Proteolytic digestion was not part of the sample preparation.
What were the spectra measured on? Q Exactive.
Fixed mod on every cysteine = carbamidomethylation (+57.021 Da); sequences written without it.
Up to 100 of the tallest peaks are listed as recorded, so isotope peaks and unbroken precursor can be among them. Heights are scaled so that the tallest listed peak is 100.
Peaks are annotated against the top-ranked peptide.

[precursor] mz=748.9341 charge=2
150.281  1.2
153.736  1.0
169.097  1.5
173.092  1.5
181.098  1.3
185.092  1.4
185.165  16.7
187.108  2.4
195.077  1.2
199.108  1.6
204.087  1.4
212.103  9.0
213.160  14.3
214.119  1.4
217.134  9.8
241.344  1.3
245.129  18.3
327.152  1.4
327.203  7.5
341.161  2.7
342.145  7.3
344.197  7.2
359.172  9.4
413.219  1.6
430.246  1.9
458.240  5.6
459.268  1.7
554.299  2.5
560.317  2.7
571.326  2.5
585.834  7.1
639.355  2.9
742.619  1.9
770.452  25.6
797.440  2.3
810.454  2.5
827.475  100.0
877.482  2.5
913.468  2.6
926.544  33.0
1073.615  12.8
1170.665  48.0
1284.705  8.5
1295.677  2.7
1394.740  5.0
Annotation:
- 459.268: y4
- 560.317: y5
- 770.452: y7
- 827.475: y8
- 926.544: y9
- 1073.615: y10
- 1170.665: y11
- 585.834: y11(2+)
- 1284.705: y12
- 213.160: b2
- 327.203: b3
- 571.326: b5
- 810.454: y8-NH3
- 554.299: b5-NH3
- 185.165: a2
- 212.103: int(NP)
- 214.119: int(VN)
- 217.134: int(PF-CO)
- 245.129: int(PF)
- 344.197: int(PFV)
- 359.172: int(NPF)
- 458.240: int(VNPF)
Best candidate: LVNPFVGPLTNRIG (almost certain)
PTMs: none
Calculated monoisotopic mass: 1495.8511 Da
Mass error: +1.7 ppm
Explained intensity: 87%
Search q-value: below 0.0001
Protein match: Chromaffin granule amine transporter (Slc18a1, Q8R090)
Protein positions: 149-162
Measured neutral mass: 1495.854 Da
Order not fixed by the main ion series: L1-V2, P8-L9, N11-G14